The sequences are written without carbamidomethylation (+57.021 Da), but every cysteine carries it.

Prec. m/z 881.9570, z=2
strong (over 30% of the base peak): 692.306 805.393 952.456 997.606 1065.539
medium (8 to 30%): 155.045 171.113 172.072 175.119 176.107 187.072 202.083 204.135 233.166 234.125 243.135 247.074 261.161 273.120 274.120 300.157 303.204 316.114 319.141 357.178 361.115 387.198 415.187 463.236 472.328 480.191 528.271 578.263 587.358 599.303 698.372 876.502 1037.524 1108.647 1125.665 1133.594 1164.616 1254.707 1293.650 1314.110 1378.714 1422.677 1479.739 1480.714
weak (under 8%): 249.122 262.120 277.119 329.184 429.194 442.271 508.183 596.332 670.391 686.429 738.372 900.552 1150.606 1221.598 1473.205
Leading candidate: GLLGEEVLFLNDCVGK
Conf.: secure, 99%
Chemical formula: C78H127N19O25S; Mass error: +1.3 ppm; Bonds covered: 13 of 15; Precursor neutral mass: 1761.899 Da; Order taken from the database: G1-L2, G15-K16
Fragment assignments: 171.113 (b2), 204.135 (y2), 300.157 (int. LGE), 303.204 (y3), 316.114 (int. GEE), 463.236 (y4), 578.263 (y5), 599.303 (b6), 692.306 (y6), 698.372 (b7), 805.393 (y7), 952.456 (y8), 1065.539 (y9), 1164.616 (y10), 1293.650 (y11), 1422.677 (y12), 1479.739 (y13)

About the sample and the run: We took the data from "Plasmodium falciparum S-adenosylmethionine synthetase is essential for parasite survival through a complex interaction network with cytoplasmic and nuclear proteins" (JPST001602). Sample conditions: organism: Plasmodium falciparum; strain: NF54; extract: streptavidin pull-down of biotinylated proteins; method: nanoLC-MS/MS Orbitrap Exploris 480 DDA positive mode. The digesting enzyme was trypsin. Frag. method: HCD.